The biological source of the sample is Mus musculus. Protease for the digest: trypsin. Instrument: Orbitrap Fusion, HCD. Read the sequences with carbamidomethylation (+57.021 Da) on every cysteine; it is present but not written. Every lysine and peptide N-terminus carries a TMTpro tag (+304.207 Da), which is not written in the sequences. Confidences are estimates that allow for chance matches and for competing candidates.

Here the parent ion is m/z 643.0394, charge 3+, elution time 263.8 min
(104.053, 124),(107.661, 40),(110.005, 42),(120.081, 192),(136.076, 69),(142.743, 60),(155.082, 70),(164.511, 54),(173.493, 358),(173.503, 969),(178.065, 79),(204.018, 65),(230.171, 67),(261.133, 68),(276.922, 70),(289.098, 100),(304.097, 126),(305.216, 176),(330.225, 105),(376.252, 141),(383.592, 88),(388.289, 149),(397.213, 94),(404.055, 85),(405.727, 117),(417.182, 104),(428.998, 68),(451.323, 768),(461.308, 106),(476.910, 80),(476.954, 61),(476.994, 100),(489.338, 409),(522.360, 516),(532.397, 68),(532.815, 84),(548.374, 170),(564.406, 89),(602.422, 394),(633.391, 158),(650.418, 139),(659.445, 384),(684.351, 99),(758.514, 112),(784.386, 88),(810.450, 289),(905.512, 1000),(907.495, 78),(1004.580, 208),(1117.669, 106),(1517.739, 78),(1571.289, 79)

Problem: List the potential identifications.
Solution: AILGMDVLCQAK
Confidence: 99%

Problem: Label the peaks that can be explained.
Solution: M immonium 104.053, int(CQ) 289.098, int(GMD) 304.097, intact tag 305.216, b1 376.252, y4-17^2+ 397.213, y4^2+ 405.727, int(LGMD) 417.182, y1 451.323, b2 489.338, y2 522.360, b3 602.422, y3-17 633.391, y3 650.418, b4 659.445, y4 810.450, b6 905.512, b7 1004.580, b8 1117.669

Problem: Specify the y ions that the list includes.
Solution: y1, y2, y3 and y4.

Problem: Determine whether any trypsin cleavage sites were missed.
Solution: Missed sites: 0.

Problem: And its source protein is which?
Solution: ATP-dependent RNA helicase DDX39A (Ddx39a, Q8VDW0), residues 78 to 89; number of other genes with the same peptide: 1.

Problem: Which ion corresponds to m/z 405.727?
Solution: That's y4^2+ at m/z 405.727, in other words the last 4 residues (CQAK), charge 2+.